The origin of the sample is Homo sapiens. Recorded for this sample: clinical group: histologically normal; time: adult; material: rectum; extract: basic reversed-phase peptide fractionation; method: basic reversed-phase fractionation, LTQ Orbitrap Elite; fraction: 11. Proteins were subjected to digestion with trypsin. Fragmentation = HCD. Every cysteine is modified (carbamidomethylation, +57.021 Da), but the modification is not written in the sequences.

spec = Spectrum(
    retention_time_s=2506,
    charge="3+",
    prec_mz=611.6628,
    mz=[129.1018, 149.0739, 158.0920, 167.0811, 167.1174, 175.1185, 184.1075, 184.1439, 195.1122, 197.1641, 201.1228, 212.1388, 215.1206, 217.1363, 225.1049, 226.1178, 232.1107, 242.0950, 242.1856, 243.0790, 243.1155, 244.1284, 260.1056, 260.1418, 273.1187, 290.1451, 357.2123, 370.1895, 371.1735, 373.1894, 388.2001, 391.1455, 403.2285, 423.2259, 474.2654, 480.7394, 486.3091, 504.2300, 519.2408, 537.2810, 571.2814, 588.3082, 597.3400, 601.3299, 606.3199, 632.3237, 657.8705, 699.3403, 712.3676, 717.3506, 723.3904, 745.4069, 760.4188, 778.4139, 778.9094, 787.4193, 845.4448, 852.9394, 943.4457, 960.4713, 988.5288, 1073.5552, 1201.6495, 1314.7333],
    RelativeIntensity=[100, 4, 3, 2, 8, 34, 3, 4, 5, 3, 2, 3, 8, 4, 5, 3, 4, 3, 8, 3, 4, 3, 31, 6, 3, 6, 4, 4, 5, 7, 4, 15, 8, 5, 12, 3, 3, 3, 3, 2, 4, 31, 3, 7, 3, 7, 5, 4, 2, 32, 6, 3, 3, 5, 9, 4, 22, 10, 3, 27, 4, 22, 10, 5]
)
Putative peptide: KMQMLKLDKENALDR, 50%; alternatively KMQMLKLDKENAIDR, 50%
The I/L forms fit the peaks equally well.
Observed mass: 1831.967 Da
Assigned peaks (best match): 158.0920 is y1-NH3 | 175.1185 is y1 | 232.1107 is int. MQ-CO | 242.1856 is int. LK | 243.1155 is b2-NH3 | 244.1284 is int. DK | 260.1056 is int. MQ | 260.1418 is b2 | 273.1187 is y2-NH3 | 290.1451 is y2 | 357.2123 is int. KLD | 370.1895 is b3-H2O | 371.1735 is b3-NH3 | 373.1894 is int. QML | 388.2001 is b3 | 391.1455 is int. MQM | 403.2285 is y3 | 423.2259 is y7++ | 474.2654 is y4 | 480.7394 is y8++ | 486.3091 is int. MLKL | 504.2300 is int. MQML | 519.2408 is b4 | 537.2810 is y9++ | 571.2814 is y5-NH3 | 588.3082 is y5 | 601.3299 is y10++ | 632.3237 is b5 | 657.8705 is y11++ | 699.3403 is y6-H2O | 717.3506 is y6 | 723.3904 is y12++ | 760.4188 is b6 | 778.4139 is y13-H2O++ | 778.9094 is y13-NH3++ | 787.4193 is y13++ | 845.4448 is y7 | 852.9394 is y14++ | 943.4457 is y8-NH3 | 960.4713 is y8 | 988.5288 is b8 | 1073.5552 is y9 | 1201.6495 is y10 | 1314.7333 is y11